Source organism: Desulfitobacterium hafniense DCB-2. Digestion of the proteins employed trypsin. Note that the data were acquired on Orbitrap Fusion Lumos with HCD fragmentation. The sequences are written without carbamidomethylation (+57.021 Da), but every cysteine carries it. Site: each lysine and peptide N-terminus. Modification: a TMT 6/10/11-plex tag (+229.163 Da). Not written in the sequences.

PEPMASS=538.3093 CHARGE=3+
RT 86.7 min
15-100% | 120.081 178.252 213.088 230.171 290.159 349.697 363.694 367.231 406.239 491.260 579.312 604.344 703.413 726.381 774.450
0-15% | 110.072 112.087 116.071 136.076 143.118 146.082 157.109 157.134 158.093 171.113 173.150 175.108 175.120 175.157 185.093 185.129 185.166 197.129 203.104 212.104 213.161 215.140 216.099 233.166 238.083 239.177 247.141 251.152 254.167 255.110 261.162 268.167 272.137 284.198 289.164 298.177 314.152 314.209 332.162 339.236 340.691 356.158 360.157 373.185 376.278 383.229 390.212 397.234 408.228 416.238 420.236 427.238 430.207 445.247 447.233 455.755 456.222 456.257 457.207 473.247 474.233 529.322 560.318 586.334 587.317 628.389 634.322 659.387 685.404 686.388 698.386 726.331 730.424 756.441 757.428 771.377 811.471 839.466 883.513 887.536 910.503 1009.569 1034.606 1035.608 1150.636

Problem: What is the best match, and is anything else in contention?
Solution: HPDFIAVITTNR
Conf.: very strong, 99%

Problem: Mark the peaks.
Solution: 110.072: imm H, 112.087: imm R-17, 120.081: imm F, 143.118: AV-28 internal, 157.109: y1-18, 157.134: IA-28 internal, 158.093: y1-17, 171.113: AV internal, 175.108: TT-28 internal, 175.120: y1, 185.093: PD-28 internal, 185.129: IA internal, 185.166: VI-28 internal, 197.129: IT-18 internal, 203.104: TT internal, 213.088: PD internal, 213.161: VI internal, 215.140: IT internal, 216.099: TN internal, 230.171: cleaved tag, 233.166: FI-28 internal, 261.162: FI internal, 272.137: y2-17, 284.198: IAV internal, 289.164: y2, 290.159: b3^2, 314.209: VIT internal, 339.236: a1, 360.157: PDF internal, 363.694: b4^2, 367.231: b1, 373.185: y3-17, 390.212: y3, 420.236: b5^2, 455.755: b6^2, 473.247: y4-18, 474.233: y4-17, 491.260: y4, 579.312: b3, 586.334: y5-18, 587.317: y5-17, 604.344: y5, 685.404: y6-18, 686.388: y6-17, 698.386: a4, 703.413: y6, 726.381: b4, 756.441: y7-18, 757.428: y7-17, 774.450: y7, 811.471: a5, 839.466: b5, 887.536: y8, 910.503: b6, 1009.569: b7, 1034.606: y9, 1035.608: y9 iso1

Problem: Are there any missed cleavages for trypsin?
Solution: No missed cleavages.